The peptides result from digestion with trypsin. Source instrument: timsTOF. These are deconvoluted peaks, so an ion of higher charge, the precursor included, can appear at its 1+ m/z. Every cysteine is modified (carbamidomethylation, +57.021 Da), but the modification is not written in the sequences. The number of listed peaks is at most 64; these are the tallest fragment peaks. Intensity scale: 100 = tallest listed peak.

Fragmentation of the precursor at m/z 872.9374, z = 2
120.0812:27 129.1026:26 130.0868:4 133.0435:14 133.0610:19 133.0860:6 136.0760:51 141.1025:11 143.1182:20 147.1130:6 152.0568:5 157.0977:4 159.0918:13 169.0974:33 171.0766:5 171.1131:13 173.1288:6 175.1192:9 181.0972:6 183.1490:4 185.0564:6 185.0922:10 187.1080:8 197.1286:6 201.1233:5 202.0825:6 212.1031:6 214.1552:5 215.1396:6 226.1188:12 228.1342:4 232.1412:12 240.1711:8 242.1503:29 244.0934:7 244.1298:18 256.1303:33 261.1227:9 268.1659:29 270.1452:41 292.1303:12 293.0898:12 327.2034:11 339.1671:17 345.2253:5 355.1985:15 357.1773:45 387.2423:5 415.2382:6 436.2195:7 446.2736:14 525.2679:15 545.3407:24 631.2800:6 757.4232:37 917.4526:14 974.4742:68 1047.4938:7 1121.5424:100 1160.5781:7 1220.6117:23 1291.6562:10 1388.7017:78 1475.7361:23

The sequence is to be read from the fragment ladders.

The precursor's neutral mass is 1743.860 Da, given m/z 872.9374 and charge 2+.

y ions in order from the C-terminus, measured from water plus a proton (19.018):
y1 175.1192: +156.1014 = R
y2 232.1412: +57.0220 = G
y3 345.2253: +113.0841 = L/I
y4 446.2736: +101.0483 = T
y5 545.3407: +99.0671 = V
y7 757.4232: +212.0825 = a gap (could be D + P, in either order)
y8 917.4526: +160.0294 = C(+57.02)
y9 974.4742: +57.0216 = G
y10 1121.5424: +147.0682 = F
y11 1220.6117: +99.0693 = V
y12 1291.6562: +71.0445 = A
y13 1388.7017: +97.0455 = P
y14 1475.7361: +87.0344 = S
From the last y ion to the intact peptide (MH+): 269.13 = a gap that this step does not resolve

b ions: N-terminus first, starting mass one proton (1.007):
b ion 171.0766: +170.0693 = a gap that this step does not resolve
b ion 270.1452: +99.0686 = V
b ion 357.1773: +87.0321 = S
b ion 525.2679: +168.0906 = a gap (could be A + P, in either order)

That gives {170.0693}VSPAVFGC{212.0825}VTLGR; these steps do not settle the rest. Any L could be I.

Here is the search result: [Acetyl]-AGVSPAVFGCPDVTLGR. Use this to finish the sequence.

[Acetyl]-AG weighs 170.069, for the gap of 170.0693.
PD weighs 212.080, for the gap of 212.0825.
Total: 1743.861 Da calculated, 1743.860 Da from the precursor.

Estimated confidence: 99%
Fragment matches: immonium F at 120.08; int GV-CO at 129.10; immonium C(cam) at 133.04; int PA-CO at 141.10; int AV-CO at 143.12; int GV at 157.10; int PA at 169.10; b2 at 171.08; int AV at 171.11; int VT-CO at 173.13; y1 at 175.12; int SP at 185.09; int VS at 187.11; int TL-H2O at 197.13; int VT at 201.12; int TL at 215.14; int GVS-H2O at 226.12; y2 at 232.14; a3 at 242.15; int GVS at 244.13; int SPA at 256.13; int PAV at 268.17; b3 at 270.15; b4-H2O at 339.17; y3 at 345.23; int VSPA at 355.20; b4 at 357.18; int PAVF at 415.24; b5-H2O at 436.22; y4 at 446.27; b6 at 525.27; y5 at 545.34; y7 at 757.42; y8 at 917.45; y9 at 974.47; y10 at 1121.54; y11 at 1220.61; y12 at 1291.66; y13 at 1388.70; y14 at 1475.74